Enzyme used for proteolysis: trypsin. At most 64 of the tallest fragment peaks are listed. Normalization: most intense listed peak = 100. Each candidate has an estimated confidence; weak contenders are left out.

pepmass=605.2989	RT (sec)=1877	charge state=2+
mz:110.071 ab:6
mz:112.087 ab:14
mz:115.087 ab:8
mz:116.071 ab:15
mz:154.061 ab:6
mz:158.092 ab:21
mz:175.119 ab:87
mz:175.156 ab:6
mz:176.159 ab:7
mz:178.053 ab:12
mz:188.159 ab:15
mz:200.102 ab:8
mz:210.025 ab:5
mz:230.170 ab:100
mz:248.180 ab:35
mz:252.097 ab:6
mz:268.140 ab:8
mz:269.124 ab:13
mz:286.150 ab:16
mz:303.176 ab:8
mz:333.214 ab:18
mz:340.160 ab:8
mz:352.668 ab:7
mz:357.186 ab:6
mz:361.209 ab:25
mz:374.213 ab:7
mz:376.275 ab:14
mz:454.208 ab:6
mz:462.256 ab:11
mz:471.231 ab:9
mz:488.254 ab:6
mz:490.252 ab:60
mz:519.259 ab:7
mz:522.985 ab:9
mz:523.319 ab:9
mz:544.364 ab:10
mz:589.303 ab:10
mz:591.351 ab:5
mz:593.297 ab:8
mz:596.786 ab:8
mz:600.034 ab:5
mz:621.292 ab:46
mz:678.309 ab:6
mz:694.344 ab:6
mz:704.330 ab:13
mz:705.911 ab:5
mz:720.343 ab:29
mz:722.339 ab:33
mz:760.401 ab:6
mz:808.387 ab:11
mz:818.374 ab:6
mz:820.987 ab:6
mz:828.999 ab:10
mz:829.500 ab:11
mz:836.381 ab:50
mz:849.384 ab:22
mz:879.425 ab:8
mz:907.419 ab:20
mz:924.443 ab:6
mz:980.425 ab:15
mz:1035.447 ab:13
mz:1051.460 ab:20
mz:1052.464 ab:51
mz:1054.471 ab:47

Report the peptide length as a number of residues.
8 residues in total.

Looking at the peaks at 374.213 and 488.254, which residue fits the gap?
They sit 114.041 apart, and that matches asparagine (N) (residue mass 114.043).

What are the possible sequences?
#1 (tmt)-MEMTNAQR (99%)

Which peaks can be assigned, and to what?
immonium R-NH3 112.087 | y1-NH3 158.092 | y1 175.119 | internal AQ 200.102 | tag ion 230.170 | y2-NH3 286.150 | y2 303.176 | a1 333.214 | y3-NH3 357.186 | b1 361.209 | y3 374.213 | a2 462.256 | y4-NH3 471.231 | y4 488.254 | b2 490.252 | y5 589.303 | a3 593.297 | p-NH3^2 596.786 | b3 621.292 | a4 694.344 | b4-H2O 704.330 | y6 720.343 | b4 722.339 | a5 808.387 | b5-H2O 818.374 | b5 836.381 | y7 849.384 | a6 879.425 | b6 907.419